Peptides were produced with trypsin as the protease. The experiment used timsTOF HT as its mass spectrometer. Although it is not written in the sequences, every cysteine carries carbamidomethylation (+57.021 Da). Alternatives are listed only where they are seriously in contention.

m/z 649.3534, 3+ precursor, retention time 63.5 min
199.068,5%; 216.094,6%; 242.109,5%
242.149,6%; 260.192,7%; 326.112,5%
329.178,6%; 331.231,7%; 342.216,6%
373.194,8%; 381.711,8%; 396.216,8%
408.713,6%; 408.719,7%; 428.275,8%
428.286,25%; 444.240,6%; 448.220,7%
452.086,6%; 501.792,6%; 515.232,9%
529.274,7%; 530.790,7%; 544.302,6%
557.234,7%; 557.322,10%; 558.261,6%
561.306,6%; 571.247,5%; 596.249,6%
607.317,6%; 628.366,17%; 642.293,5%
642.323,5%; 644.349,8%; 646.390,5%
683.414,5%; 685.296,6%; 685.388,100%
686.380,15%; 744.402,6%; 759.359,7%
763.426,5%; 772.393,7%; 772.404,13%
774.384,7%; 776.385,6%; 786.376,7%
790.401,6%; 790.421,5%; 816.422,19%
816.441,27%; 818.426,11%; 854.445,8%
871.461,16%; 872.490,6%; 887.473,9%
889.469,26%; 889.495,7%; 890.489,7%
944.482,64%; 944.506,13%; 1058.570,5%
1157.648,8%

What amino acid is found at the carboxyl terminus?
Lysine, i.e. K.

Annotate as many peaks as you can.
y2 +LK = 260.192 | y3 +A = 331.231 | y4 +P = 428.286 | y5 +E = 557.322 | y6 +A = 628.366 | y7 +G = 685.388 | y8 +M = 816.422 | y8 2+ = 408.719 | y9 +A = 887.473 | y9 2+ = 444.240 | y10 +G = 944.482 | b2 +NT = 216.094 | b3 +L = 329.178 | b7 = 790.401 | b8 +V = 889.469 | b2-NH3 = 199.068 | b7-H2O = 772.404 | b8-H2O = 871.461 | internal IGA = 242.149

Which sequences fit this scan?
NTLINSFVIGAMGAEPALK
Est. probability: 99%

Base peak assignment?
At m/z 685.388 the ion is y7, which denotes the last 7 residues (GAEPALK), charge 1+.

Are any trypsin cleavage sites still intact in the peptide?
No, none.

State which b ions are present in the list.
b2, b3, b7 and b8.

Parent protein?
DRTGG domain-containing protein (NEF87_001704, A0ABY6HSH7), residues 237 to 255.